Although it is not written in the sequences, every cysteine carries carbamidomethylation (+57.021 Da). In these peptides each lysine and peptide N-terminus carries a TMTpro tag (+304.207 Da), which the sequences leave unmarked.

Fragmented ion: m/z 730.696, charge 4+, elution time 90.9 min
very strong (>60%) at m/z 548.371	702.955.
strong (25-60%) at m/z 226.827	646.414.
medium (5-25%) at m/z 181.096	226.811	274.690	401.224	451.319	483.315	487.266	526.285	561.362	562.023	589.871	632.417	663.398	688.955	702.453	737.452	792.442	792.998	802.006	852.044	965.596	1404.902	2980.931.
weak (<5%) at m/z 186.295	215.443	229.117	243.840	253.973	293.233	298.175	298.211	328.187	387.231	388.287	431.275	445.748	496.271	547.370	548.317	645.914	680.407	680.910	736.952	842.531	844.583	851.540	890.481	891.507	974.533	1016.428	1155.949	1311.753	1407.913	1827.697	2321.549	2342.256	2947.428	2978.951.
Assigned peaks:
- 451.319: y_1
- 548.371: y_2
- 274.690: y_2++
- 663.398: y_3
- 792.442: y_4
- 891.507: y_5
- 483.315: b_3++
- 561.362: b_5++
- 589.871: b_6++
- 646.414: b_7++
- 1404.902: b_8
- 702.955: b_8++
- 802.006: b_10++
- 851.540: b_11++
- 965.596: b_13++
- 792.998: b_10-H2O++
- 842.531: b_11-H2O++
- 229.117: int(LD)
- 298.175: int(PTV)
- 328.187: int(VLD)
- 526.285: int(PTVLD)
- 852.044: b_11++ 13C
Putative peptide: LKDGVGLLPTVLDVVEN(deam)PK, near certain
PTMs: deamidation on N17
Chemical formula: C115[13C]21H230N24[15N]6O38

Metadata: Digestion of the proteins employed trypsin. The experiment used Orbitrap Fusion Lumos as its mass spectrometer.